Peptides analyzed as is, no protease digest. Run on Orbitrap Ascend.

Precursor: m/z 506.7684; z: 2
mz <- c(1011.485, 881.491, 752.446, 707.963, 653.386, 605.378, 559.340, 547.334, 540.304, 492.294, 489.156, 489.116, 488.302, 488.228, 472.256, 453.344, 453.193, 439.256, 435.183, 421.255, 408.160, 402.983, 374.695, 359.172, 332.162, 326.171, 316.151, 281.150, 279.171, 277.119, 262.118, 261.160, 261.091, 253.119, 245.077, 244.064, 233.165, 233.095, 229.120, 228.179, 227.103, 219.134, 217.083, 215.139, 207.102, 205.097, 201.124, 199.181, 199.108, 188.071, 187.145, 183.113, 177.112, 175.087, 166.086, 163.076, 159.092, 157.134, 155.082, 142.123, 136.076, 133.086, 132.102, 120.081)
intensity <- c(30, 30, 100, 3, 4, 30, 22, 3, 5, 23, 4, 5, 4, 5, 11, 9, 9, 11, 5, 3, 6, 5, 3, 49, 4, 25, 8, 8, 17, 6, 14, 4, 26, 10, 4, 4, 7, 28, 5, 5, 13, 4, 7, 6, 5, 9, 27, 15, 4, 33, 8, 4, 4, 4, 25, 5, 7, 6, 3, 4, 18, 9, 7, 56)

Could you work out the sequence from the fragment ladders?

The precursor has m/z 506.7684 and charge 2+, which gives a neutral mass of 1011.522 Da.

y ions read from the C-terminal end; the starting point is water plus a proton (19.018):
y1 166.086: +147.068 = F
y3 421.255: +255.169 = a gap consistent with R + V
y4 492.294: +71.039 = A
y5 605.378: +113.084 = L/I
y6 752.446: +147.068 = F
y7 881.491: +129.045 = E
Interval from the last y ion to the full peptide (MH+): 131.04 = M

We read the b series from the N-terminus, starting from a proton (1.007):
b2 261.091: +260.084 = a gap consistent with E + M
b3 408.160: +147.069 = F

These singly charged ions give only part of the sequence: MEFLA[gap 255.169]F. Mass does not tell L from I, so L stands for either.

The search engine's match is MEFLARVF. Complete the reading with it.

- RV: calculated 255.170, observed 255.169
Calculated mass 1011.521 Da; observed 1011.522 Da.

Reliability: 99%
Labelled peaks: [(166.086, "y1"), (421.255, "y3"), (492.294, "y4"), (605.378, "y5"), (752.446, "y6"), (881.491, "y7"), (261.091, "b2"), (408.160, "b3"), (374.695, "b6^2+"), (233.095, "a2"), (488.302, "internal FLAR"), (120.081, "immonium F")]